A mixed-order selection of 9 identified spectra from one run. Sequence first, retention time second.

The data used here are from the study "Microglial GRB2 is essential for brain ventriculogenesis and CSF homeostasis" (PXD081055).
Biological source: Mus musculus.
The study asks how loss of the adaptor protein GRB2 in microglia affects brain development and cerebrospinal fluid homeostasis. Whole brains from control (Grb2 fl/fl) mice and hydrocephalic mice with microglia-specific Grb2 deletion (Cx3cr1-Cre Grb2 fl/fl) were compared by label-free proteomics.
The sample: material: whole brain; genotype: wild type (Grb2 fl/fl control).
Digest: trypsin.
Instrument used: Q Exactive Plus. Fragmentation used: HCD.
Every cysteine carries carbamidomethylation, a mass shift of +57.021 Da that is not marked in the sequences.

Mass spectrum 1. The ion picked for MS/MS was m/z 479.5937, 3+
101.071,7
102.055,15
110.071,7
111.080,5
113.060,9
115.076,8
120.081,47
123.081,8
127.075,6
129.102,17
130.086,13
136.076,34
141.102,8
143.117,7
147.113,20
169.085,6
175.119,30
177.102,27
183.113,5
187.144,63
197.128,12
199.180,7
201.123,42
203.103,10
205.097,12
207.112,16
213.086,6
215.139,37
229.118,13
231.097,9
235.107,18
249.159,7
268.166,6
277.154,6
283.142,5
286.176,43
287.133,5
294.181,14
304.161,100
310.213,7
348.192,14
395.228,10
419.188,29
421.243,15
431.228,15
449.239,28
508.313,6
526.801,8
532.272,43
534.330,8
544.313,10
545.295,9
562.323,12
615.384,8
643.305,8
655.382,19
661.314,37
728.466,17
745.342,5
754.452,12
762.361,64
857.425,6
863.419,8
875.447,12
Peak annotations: 175.119 = y1+ +R, 304.161 = y2+ +E, 419.188 = y3+ +D, 532.272 = y4+ +L, 661.314 = y5+ +E, 762.361 = y6+ +T, 875.447 = y7+ +I, 215.139 = b2+ +TL, 286.176 = b3+ +A, 449.239 = b4+ +Y, 562.323 = b5+ +I, 287.133 = y2-NH3+, 643.305 = y5-H2O+, 745.342 = y6-NH3+, 197.128 = b2-H2O+, 268.166 = b3-H2O+, 431.228 = b4-H2O+, 544.313 = b5-H2O+, 187.144 = a2+, 421.243 = a4+, 534.330 = a5+, 201.123 = int. LD-CO, 203.103 = int. TE-CO, 207.112 = int. AY-CO, 213.086 = int. TE-H2O, 229.118 = int. LD, 231.097 = int. TE, 235.107 = int. AY, 249.159 = int. YI-CO, 277.154 = int. YI, 348.192 = int. LAY, 102.055 = imm E, 136.076 = imm Y
Potential peptides:
  TLAYIITELDER [almost certain]
RT (min): 129.5

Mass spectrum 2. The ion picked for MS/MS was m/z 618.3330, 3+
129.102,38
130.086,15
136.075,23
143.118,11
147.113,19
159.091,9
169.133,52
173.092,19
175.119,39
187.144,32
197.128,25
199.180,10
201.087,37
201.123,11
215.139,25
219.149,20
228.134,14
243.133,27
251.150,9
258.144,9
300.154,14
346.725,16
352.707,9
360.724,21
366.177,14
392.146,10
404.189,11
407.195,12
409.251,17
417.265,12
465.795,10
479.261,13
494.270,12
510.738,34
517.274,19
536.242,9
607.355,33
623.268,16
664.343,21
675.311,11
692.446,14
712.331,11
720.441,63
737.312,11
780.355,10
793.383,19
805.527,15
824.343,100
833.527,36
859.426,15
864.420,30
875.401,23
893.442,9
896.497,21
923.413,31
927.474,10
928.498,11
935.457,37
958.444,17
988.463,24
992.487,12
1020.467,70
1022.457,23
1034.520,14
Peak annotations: 147.113 = y1+ +K, 407.195 = y3+ +ME, 536.242 = y4+ +E, 623.268 = y5+ +S, 737.312 = y6+ +N, 824.343 = y7+ +S, 923.413 = y8+ +V, 1020.467 = y9+ +P, 510.738 = y9++, 494.270 = b4+, 607.355 = b5+ +L, 720.441 = b6+ +L, 360.724 = b6++, 833.527 = b7+ +I, 417.265 = b7++, 465.795 = b8++ +P, 129.102 = y1-H2O+, 130.086 = y1-NH3+, 258.144 = y2-H2O+, 692.446 = a6+, 805.527 = a7+, 366.177 = int. DHL, 479.261 = int. DHLL
Potential peptides:
  LKDHLLIPVSNSEMEK [almost certain]
Apparently also in the isolation window: AEVAAEFLNDR (2+), giving 175.119 = y1+, 201.087 = b2+, 300.154 = b3+, 404.189 = y3+, 517.274 = y4+, 664.343 = y5+, 793.383 = y6+, 864.420 = y7+, 935.457 = y8+, 1034.520 = y9+
RT (min): 79.8

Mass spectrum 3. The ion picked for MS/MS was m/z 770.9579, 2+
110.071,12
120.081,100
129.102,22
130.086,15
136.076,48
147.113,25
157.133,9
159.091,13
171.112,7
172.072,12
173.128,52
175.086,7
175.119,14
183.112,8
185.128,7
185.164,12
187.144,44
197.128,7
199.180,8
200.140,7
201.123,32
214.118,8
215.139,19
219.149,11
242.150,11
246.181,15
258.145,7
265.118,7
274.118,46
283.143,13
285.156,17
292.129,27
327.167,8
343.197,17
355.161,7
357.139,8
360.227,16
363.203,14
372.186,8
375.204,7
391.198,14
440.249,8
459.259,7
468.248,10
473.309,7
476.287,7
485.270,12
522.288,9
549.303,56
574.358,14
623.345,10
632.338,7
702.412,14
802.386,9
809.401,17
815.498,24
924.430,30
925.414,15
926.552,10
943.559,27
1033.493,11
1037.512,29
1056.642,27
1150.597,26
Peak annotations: 147.113 = y1+ +K, 246.181 = y2+ +V, 360.227 = y3+ +N, 473.309 = y4+ +L, 574.358 = y5+ +T, 702.412 = y6+ +Q, 815.498 = y7+ +L, 943.559 = y8+ +Q, 1056.642 = y9+ +L, 201.123 = b2+ +SI, 258.145 = b3+ +G, 372.186 = b4+ +N, 485.270 = b5+ +L, 129.102 = y1-H2O+, 130.086 = y1-NH3+, 343.197 = y3-NH3+, 183.112 = b2-H2O+, 355.161 = b4-NH3+, 468.248 = b5-NH3+, 173.128 = a2+, 285.156 = int. IGN
Potential peptides:
  SIGNLLQLQTLNVK [almost certain]
RT (min): 128.6

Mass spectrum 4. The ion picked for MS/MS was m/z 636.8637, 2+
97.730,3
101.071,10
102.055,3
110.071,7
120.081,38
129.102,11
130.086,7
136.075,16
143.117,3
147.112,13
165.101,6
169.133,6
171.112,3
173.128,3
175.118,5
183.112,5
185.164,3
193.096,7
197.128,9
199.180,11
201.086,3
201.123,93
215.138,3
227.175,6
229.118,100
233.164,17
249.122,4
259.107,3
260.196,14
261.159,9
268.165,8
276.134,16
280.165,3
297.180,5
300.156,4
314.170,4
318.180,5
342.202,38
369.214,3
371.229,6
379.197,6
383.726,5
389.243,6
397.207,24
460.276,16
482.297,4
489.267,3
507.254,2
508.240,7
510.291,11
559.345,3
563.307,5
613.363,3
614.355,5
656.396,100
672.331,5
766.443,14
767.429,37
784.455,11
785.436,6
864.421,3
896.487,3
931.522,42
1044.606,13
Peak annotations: 147.112 = y1+ +K, 260.196 = y2+ +L, 389.243 = y3+ +E, 460.276 = y4+ +A, 559.345 = y5+ +V, 656.396 = y6+ +P, 784.455 = y7+ +Q, 931.522 = y8+ +F, 1044.606 = y9+ +L, 229.118 = b2+ +DL, 342.202 = b3+ +L, 489.267 = b4+ +F, 129.102 = y1-H2O+, 130.086 = y1-NH3+, 371.229 = y3-H2O+, 766.443 = y7-H2O+, 767.429 = y7-NH3+, 383.726 = y7-H2O++, 201.123 = a2+, 143.117 = int. VA-CO, 169.133 = int. PV-CO, 171.112 = int. VA, 197.128 = int. PV, 199.180 = int. LL-CO, 201.086 = int. AE, 227.175 = int. LL, 233.164 = int. LF-CO, 261.159 = int. LF, 268.165 = int. PVA, 276.134 = int. FQ, 300.156 = int. VAE, 314.170 = int. AEL, 397.207 = int. PVAE, 510.291 = int. PVAEL, 101.071 = imm Q, 102.055 = imm E, 120.081 = imm F
Potential peptides:
  DLLFQPVAELK [almost certain]
RT (min): 126.3

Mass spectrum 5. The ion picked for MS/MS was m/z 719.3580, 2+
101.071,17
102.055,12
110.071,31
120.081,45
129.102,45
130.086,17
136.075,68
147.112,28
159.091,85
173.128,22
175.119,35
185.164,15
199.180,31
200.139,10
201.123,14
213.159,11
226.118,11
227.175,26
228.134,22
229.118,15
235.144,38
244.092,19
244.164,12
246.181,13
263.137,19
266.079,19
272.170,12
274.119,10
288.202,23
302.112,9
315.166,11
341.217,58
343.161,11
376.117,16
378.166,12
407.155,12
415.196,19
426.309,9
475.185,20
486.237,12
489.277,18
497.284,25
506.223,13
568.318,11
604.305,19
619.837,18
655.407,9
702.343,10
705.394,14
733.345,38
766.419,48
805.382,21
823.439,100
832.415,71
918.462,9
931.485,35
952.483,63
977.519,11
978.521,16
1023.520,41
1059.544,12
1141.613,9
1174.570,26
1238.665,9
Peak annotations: 175.119 = y1+ +R, 272.170 = y2+ +P, 497.284 = y5+ +GPA, 568.318 = y6+ +A, 766.419 = y8+ +PT, 823.439 = y9+ +G, 952.483 = y10+ +E, 1023.520 = y11+ +A, 229.118 = b2+ +LD, 415.196 = b3+ +W, 486.237 = b4+ +A, 201.123 = a2+, 226.118 = int. AGP, 102.055 = imm E, 159.091 = imm W
Potential peptides:
  LDWAEGPTAGPAPR [almost certain]
RT (min): 73.6

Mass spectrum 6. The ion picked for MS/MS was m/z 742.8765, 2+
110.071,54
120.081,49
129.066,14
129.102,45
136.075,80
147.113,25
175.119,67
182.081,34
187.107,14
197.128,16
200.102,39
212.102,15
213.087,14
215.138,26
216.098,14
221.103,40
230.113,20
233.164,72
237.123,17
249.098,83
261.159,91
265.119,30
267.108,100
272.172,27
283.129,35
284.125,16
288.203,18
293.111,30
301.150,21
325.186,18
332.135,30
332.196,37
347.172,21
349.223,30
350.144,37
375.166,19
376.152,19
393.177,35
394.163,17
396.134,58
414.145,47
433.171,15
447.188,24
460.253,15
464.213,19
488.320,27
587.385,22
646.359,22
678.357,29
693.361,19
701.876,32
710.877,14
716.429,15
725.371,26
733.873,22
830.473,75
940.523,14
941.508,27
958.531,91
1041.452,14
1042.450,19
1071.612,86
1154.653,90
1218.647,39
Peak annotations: 175.119 = y1+ +R, 288.203 = y2+ +L, 488.320 = y4+ +SI, 587.385 = y5+ +V, 716.429 = y6+ +E, 830.473 = y7+ +N, 958.531 = y8+ +Q, 1071.612 = y9+ +I, 1218.647 = y10+ +M(+15.99), 678.357 = y11++ +H, 267.108 = b2+ +EH, 414.145 = b3+ +M(+15.99), 940.523 = y8-H2O+, 941.508 = y8-NH3+, 1154.653 = y10-CH4SO+, 646.359 = y11-CH4SO++, 249.098 = b2-H2O+, 350.144 = b3-CH4SO+, 396.134 = b3-H2O+, 710.877 = parent-CH4SO++, 733.873 = parent-H2O++, 110.071 = imm H
Potential peptides:
  EHM(+15.99)IQNEVSILR [almost certain]
RT (min): 67.1

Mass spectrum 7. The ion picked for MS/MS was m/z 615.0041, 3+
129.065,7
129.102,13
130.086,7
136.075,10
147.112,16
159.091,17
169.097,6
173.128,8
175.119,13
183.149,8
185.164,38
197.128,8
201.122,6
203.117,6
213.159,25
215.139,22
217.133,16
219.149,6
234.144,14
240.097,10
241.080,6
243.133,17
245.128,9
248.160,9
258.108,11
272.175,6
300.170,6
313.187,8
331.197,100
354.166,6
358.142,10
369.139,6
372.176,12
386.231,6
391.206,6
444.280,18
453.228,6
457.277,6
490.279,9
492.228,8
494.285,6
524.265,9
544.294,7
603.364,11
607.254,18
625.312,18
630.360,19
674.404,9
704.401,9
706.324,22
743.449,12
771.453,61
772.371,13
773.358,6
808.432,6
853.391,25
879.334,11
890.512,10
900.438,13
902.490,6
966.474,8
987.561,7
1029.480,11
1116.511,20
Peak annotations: 147.112 = y1+ +K, 234.144 = y2+ +S, 331.197 = y3+ +P, 444.280 = y4+ +I, 630.360 = y5+ +W, 743.449 = y6+ +I, 890.512 = y7+ +F, 987.561 = y8+ +P, 494.285 = y8++, 213.159 = b2+ +LV, 129.102 = y1-H2O+, 130.086 = y1-NH3+, 313.187 = y3-H2O+, 185.164 = a2+, 354.166 = int. IEE-H2O, 372.176 = int. IEE, 544.294 = int. PFIW, 159.091 = imm W
Potential peptides:
  LVIEEQSGPFIWIPSK [almost certain]
Apparently also in the isolation window: FMQDPMEIFVDDETK (3+), giving 248.160 = y2+, 492.228 = y4+, 607.254 = y5+, 706.324 = y6+, 853.391 = y7+, 879.334 = b7+, 966.474 = y8+
RT (min): 141.8

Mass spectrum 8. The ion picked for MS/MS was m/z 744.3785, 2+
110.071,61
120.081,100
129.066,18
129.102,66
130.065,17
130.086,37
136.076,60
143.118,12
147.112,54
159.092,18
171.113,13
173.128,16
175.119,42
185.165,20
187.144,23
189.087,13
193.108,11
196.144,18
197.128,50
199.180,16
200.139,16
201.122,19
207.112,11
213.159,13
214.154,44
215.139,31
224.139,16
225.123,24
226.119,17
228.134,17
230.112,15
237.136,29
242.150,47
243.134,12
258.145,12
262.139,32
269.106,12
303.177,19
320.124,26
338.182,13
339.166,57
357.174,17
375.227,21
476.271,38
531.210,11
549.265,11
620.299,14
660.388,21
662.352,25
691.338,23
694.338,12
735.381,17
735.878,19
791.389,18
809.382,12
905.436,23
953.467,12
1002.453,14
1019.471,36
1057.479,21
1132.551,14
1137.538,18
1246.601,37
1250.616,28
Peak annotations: 147.112 = y1+ +K, 262.139 = y2+ +D, 375.227 = y3+ +L, 476.271 = y4+ +T, 662.352 = y5+ +W, 791.389 = y6+ +E, 905.436 = y7+ +N, 1019.471 = y8+ +N, 1132.551 = y9+ +L, 1246.601 = y10+ +N, 242.150 = b2+ +QL, 129.102 = y1-H2O+, 130.086 = y1-NH3+, 1002.453 = y8-NH3+, 224.139 = b2-H2O+, 225.123 = b2-NH3+, 338.182 = b3-H2O+, 339.166 = b3-NH3+, 809.382 = b7-NH3+, 214.154 = a2+, 735.381 = parent-H2O++, 159.092 = imm W, 735.878 = parent-H2O++ isotope
Potential peptides:
  QLNLNNEWTLDK [almost certain]
RT (min): 98.1

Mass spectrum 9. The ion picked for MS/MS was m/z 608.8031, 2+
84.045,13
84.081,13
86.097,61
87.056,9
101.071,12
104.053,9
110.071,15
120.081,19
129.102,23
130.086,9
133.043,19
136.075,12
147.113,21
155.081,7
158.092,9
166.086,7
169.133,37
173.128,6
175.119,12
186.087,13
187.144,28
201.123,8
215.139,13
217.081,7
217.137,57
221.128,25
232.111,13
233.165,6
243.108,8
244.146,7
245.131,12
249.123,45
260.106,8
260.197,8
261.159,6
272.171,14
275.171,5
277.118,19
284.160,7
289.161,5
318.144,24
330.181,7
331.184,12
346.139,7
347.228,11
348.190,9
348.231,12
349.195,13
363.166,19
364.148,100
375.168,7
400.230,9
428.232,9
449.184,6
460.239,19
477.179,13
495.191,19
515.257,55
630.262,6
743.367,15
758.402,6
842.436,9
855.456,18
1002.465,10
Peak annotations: 175.119 = y1+ +R, 289.161 = y2+ +N, 515.257 = y4+ +PE, 743.367 = y6+ +ID, 842.436 = y7+ +V, 1002.465 = y8+ +C, 215.139 = b2+ +TL, 375.168 = b3+ +C, 158.092 = y1-NH3+, 187.144 = a2+, 84.045 = imm E-H2O, 86.097 = imm L/I, 87.056 = imm N, 133.043 = imm C(cam)
Potential peptides:
  TLCVIDPENR [almost certain]
RT (min): 64.8